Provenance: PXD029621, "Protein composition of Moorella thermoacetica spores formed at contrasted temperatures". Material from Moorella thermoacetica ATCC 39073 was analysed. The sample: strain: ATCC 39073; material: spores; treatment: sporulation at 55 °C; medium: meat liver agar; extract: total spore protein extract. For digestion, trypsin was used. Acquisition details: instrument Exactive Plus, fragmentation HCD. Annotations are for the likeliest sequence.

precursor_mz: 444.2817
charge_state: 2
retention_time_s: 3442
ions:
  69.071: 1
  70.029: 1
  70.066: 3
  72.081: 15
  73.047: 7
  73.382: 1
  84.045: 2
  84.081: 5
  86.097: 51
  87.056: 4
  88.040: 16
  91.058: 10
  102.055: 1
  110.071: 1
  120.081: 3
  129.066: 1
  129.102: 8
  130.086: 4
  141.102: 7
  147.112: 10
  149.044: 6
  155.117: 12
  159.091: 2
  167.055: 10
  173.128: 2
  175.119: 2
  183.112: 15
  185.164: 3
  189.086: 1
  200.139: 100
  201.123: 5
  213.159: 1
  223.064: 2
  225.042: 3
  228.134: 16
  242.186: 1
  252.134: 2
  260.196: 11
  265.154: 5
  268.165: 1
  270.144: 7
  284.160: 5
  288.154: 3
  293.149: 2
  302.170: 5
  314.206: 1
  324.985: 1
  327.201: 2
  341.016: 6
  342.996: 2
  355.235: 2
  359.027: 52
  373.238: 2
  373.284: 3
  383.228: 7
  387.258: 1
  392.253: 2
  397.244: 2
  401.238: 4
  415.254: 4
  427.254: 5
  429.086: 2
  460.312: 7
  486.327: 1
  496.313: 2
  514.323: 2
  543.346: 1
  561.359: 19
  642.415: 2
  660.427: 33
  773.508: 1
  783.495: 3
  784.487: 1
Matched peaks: 147.112 -> y1; 260.196 -> y2; 460.312 -> y4; 561.359 -> y5; 660.427 -> y6; 773.508 -> y7; 387.258 -> y7++; 228.134 -> b2; 327.201 -> b3; 129.102 -> y1-H2O; 130.086 -> y1-NH3; 242.186 -> y2-H2O; 543.346 -> y5-H2O; 642.415 -> y6-H2O; 87.056 -> a1; 200.139 -> a2; 173.128 -> internal VT-CO; 183.112 -> internal VT-H2O; 185.164 -> internal IV-CO; 189.086 -> internal TS; 201.123 -> internal VT; 213.159 -> internal IV; 270.144 -> internal VTS-H2O; 284.160 -> internal TSL-H2O; 288.154 -> internal VTS; 302.170 -> internal TSL; 314.206 -> internal IVT; 401.238 -> internal IVTS; 415.254 -> internal TSLL; 72.081 -> Imm-V; 84.081 -> Imm-K-NH3; 86.097 -> Imm-L/I
Putative peptide: NIVTSLLK (0.99)
Formula: C40H74N10O12
Mass error: +0.1 ppm
Explained intensity: 64%
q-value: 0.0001
Precursor neutral mass: 886.549 Da
Order taken from the database: S5-L6